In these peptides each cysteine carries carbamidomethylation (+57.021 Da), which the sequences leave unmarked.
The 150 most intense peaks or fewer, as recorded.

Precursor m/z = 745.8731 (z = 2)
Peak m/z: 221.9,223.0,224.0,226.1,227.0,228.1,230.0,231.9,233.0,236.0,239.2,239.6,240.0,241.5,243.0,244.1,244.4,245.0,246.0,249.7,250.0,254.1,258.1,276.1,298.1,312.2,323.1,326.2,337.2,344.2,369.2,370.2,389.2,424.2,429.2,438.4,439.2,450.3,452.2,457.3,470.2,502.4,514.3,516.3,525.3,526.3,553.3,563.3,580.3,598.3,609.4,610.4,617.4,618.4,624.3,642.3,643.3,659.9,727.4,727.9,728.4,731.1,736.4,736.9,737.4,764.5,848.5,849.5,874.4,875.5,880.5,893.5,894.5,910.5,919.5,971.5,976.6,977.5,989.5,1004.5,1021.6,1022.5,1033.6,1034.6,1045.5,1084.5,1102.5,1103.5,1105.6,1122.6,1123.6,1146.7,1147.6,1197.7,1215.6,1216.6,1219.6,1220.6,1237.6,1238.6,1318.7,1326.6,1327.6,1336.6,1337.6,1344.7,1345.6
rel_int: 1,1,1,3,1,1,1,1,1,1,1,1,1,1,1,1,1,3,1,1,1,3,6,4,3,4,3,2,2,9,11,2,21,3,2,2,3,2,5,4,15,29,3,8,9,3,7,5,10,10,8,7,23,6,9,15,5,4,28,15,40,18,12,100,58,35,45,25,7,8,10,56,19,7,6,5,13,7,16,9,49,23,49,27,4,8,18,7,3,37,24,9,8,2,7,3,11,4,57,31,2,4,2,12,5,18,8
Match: GPVDTQEFDILEK (confidence 99%)
Modified residues: none | Calculated mass: 1489.7300 Da | Backbone bonds with an ion: 11 of 12 | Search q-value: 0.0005 | Residues whose order the peaks leave open: G1-P2
Explained peaks:
prec-H2O 2+ 736.9
y10 1237.6
y7 893.5
y8 1021.6
y9 1122.6
y6 764.5
y10 M+1 1238.6
y4 502.4
b7 727.4
y9 M+1 1123.6
y5 617.4
y8 M+1 1022.5
y3 389.2
y7 M+1 894.5
b12 1344.7
b10 1102.5
b9 989.5
b5 470.2
y11 1336.6
y10-H2O 1219.6
b4 369.2
b6-H2O 580.3
b6 598.3
y8-NH3 1004.5
b10-H2O 1084.5
y7-H2O 875.5
b12 M+1 1345.6
b8 874.4
b11 1215.6
b10 M+1 1103.5
y2-H2O 258.1
y5 M+1 618.4
b9-H2O 971.5
y11 M+1 1337.6
b5-H2O 452.2
y2 276.1
b12-H2O 1326.6
y9-NH3 1105.6
b11 M+1 1216.6
b3 254.1
a3 226.1
b4 M+1 370.2
y11-H2O 1318.7

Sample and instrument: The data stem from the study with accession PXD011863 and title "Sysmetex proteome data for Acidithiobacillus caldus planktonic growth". The sample derives from Acidithiobacillus caldus. Sample details: material: planktonic cells. The protease used was trypsin. Run on LTQ Orbitrap Elite. Expect fragment mass errors of up to 0.5 m/z.